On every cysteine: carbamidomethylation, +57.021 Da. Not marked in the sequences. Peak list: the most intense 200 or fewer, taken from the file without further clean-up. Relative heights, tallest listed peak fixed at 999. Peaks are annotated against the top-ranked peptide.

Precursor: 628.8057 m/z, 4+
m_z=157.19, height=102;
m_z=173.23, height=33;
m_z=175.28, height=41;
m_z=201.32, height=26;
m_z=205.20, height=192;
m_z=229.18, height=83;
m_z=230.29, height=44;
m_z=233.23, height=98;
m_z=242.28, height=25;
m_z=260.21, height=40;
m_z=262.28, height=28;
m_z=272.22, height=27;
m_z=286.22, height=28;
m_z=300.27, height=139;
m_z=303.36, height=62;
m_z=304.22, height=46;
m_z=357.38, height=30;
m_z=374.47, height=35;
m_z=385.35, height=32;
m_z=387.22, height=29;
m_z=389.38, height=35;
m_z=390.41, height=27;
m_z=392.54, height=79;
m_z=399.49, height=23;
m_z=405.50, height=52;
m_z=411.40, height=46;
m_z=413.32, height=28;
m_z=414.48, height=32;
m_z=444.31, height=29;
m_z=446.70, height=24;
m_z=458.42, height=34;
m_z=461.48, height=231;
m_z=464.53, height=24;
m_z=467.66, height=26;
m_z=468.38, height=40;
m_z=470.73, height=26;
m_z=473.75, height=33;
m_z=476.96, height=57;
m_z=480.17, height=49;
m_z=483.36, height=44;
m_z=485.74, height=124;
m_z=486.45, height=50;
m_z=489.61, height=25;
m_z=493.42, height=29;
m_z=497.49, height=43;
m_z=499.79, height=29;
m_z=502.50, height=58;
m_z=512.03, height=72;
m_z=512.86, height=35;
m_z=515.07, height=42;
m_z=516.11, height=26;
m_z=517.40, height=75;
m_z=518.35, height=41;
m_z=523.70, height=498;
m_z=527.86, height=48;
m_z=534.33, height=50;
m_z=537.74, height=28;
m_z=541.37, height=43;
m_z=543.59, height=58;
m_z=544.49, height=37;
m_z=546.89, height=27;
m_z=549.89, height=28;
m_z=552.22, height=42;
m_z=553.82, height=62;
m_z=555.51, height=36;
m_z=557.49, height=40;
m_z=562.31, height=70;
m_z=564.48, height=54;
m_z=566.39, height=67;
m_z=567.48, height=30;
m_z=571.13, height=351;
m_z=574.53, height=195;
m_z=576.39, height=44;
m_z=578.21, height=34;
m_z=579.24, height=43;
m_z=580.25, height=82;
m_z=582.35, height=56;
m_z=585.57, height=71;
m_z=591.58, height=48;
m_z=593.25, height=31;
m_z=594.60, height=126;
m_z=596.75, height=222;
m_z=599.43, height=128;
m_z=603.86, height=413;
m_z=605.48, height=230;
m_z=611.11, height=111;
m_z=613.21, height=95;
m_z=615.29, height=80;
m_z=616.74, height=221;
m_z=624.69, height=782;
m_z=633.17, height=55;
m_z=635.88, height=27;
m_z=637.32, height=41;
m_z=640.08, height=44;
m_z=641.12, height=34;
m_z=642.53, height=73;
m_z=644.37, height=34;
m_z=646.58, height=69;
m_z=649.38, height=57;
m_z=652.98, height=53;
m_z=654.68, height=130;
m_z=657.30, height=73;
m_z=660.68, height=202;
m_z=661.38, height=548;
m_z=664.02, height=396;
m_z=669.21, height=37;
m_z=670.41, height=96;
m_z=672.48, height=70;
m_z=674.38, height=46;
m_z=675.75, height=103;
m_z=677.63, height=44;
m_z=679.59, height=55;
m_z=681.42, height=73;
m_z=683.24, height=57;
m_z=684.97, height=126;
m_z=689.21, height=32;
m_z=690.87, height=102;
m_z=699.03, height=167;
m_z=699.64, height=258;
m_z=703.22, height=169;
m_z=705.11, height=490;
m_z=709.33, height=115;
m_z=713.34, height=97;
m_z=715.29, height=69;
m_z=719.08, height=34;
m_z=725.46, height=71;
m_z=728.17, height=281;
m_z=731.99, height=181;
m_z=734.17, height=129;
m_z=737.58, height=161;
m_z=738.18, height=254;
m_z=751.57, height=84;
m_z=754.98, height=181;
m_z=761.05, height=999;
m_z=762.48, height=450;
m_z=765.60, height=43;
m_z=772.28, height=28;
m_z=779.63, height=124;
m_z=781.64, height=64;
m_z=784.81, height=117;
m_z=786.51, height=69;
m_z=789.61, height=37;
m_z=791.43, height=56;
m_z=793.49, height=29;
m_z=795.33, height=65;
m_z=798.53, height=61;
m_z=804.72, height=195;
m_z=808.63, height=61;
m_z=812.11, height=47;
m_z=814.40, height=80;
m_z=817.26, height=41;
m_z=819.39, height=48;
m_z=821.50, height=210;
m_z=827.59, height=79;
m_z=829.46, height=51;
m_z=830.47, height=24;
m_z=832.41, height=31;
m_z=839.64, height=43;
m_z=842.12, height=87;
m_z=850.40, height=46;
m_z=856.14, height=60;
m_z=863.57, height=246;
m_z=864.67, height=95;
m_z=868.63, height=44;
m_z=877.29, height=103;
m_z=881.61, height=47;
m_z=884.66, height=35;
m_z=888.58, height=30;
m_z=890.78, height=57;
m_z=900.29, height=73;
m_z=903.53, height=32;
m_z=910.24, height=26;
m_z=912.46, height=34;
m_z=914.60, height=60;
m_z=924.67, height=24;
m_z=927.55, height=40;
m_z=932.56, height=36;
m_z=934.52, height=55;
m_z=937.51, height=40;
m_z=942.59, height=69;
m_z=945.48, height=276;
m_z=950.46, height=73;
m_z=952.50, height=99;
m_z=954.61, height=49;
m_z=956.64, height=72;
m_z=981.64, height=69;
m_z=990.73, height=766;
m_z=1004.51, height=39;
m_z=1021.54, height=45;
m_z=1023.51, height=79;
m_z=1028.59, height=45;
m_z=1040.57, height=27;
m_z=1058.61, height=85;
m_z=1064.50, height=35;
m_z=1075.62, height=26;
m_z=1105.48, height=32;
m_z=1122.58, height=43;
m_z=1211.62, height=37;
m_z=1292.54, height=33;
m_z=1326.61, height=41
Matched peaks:
175.28  y1 +R
262.28  y2 +S
605.48  y5 +SQK
821.50  y7 +SE
952.50  y8 +M
1023.51  y9 +A
1211.62  y11 +ST
1326.61  y12 +D
664.02  y12^2
728.17  y13^2 +K
485.74  y13^3
784.81  y14^2 +I
523.70  y14^3
842.12  y15^2 +D
877.29  y16^2 +A
990.73  y18^2 +PE
761.05  y21^3 +ATK
804.72  y22^3 +M
233.23  b2 +TM
945.48  b9
1058.61  b10 +I
157.19  y1-H2O
205.20  a2
624.69  p-H2O^4
Call: TMATKPEADIKDSTAMSESQKSR (near certain, 99%)
Chemical formula: C101H174N30O40S2
Calculated mass: 2511.1945 Da
Mass error: -0.3 ppm
Cleavages seen: 15 of 22
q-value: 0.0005
Precursor neutral mass: 2511.194 Da

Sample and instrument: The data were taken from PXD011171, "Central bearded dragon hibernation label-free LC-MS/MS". In terms of species, the sample is from Pogona vitticeps. Digest: trypsin. Instrument | Orbitrap Fusion Lumos. MS2 resolution: low (0.5 m/z tolerance).